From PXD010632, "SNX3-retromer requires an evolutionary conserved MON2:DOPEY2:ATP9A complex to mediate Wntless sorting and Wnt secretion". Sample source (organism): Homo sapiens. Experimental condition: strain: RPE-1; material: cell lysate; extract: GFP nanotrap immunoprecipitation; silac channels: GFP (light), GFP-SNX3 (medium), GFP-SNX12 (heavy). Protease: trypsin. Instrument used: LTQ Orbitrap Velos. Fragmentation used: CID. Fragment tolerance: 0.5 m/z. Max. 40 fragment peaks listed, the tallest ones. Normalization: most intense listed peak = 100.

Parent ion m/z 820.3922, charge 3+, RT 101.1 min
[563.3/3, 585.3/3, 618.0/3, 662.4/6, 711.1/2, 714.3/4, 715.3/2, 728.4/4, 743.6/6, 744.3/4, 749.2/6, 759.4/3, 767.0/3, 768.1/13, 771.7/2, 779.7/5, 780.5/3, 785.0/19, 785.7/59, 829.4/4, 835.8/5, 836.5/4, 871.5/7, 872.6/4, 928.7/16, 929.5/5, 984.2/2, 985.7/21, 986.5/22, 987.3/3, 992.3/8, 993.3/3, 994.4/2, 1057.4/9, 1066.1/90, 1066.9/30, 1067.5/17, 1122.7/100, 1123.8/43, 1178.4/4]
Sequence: SQIC(+57.02)DNAALYAQK(+4.03)YDEEFQR(+6.02)
Match probability: 99%
Molecular formula: C99[13C]6H153[2H]4N29O37S | Precursor mass error: +3.2 ppm | Share of listed intensity explained: 53% | Cleavages seen: 10 of 19 | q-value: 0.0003 | From protein: Exportin-2 (CSE1L, P55060) | Residues: 269-288 | Taxon: Homo sapiens | Measured neutral mass: 2458.155 Da | Stretches of unproven order: S1-Q2, A7-Y10, A11-K13, E17-R20
Assignments: 585.3 -> y4; 662.4 -> y10++; 714.3 -> y5; 715.3 -> y5 M+1; 829.4 -> y6; 871.5 -> y14++; 928.7 -> y15++; 985.7 -> y16++; 992.3 -> y7; 993.3 -> y7 M+1; 1057.4 -> y17-H2O++ or y17-NH3++; 1066.1 -> y17++; 1067.5 -> b18-NH3++ or b18-H2O++; 1122.7 -> y18++